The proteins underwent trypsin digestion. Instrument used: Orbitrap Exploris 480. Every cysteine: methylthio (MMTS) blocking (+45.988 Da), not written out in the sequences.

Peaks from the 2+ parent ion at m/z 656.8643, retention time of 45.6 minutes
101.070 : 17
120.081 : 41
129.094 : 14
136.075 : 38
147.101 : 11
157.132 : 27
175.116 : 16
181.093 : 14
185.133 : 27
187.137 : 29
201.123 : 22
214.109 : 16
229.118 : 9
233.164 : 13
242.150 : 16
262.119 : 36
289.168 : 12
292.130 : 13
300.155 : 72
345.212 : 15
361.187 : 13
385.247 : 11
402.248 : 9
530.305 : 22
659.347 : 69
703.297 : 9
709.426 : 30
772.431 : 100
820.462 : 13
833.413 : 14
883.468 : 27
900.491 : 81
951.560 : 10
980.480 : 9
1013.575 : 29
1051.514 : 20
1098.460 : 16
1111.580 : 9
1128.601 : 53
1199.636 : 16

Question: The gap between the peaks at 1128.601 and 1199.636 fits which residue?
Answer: It works out to 71.035, which fits alanine (A) (residue mass 71.037).

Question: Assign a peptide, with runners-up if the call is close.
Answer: LADLQIEQLNR, probability 99%

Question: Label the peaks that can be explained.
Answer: [(101.070, "Imm-Q"), (157.132, "a2"), (175.116, "y1"), (201.123, "DL-28 internal"), (229.118, "DL internal"), (242.150, "LQ internal"), (300.155, "b3"), (402.248, "y3"), (530.305, "y4"), (659.347, "y5"), (772.431, "y6"), (883.468, "y7-17"), (900.491, "y7"), (1013.575, "y8"), (1111.580, "y9-17"), (1128.601, "y9"), (1199.636, "y10")]

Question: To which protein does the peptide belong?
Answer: Proheparin-binding EGF-like growth factor (EOD39_11154, A0A662YSK8, Acipenser ruthenus), residues 226 to 236 (other genes whose proteins hold it: 1).